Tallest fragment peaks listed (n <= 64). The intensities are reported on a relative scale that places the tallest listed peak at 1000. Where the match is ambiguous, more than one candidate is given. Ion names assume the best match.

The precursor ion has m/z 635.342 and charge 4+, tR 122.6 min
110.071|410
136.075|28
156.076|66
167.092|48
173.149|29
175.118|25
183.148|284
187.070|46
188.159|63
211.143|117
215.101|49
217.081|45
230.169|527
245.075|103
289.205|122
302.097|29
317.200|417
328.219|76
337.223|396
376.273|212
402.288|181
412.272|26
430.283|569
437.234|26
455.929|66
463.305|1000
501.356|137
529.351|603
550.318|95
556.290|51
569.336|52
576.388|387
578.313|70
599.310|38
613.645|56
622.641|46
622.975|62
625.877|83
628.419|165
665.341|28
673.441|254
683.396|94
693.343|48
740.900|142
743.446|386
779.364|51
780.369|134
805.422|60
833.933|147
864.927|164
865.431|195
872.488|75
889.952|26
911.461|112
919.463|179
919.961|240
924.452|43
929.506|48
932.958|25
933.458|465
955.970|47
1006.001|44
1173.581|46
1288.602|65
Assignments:
y1+: 376.273
y2+: 463.305
y3+: 576.388
y4+: 673.441
y4++: 337.223
y9++: 569.336
y10++: 625.877
y11++: 683.396
y11+++: 455.929
y12++: 740.900
y13++: 805.422
y14++: 833.933
y14+++: 556.290
y15+++: 599.310
y16++: 955.970
b1+: 317.200
b2+: 430.283
b3+: 529.351
b4+: 628.419
b5+: 743.446
b6+: 872.488
b7+: 929.506
b9+: 1173.581
b10+: 1288.602
b15++: 864.927
b16++: 933.458
b16+++: 622.641
y4-H2O++: 328.219
b2-H2O+: 412.272
b16-H2O++: 924.452
a1+: 289.205
a2+: 402.288
a3+: 501.356
PL-CO internal: 183.148
EG internal: 187.070
PL internal: 211.143
VD internal: 215.101
DE-CO internal: 217.081
DE internal: 245.075
DEG internal: 302.097
Imm-H: 110.071
whole tag: 230.169
b16+++ isotope: 622.975
b15++ isotope: 865.431
Leading candidate: (+229.16)-SLVVDEGEDDLGRGGHPLSK(+229.16) (0.99)
PTMs: a TMT 6/10/11-plex tag on the N-terminus and a TMT 6/10/11-plex tag on K20; Molecular formula: C103[13C]8H182N28[15N]2O37; Calculated mass: 2537.3491 Da; Matched intensity: 86%; Cleavages seen: 16 of 19; Protein: Copper chaperone for superoxide dismutase (Ccs, Q9JK72); Location: 197-216; Taxon: Rattus norvegicus; Neutral mass: 2537.339 Da

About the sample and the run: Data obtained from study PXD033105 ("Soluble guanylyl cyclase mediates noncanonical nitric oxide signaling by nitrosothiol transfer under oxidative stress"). The study covers Mus musculus and Rattus norvegicus. Enzyme: trypsin. Instrument: Q Exactive HF.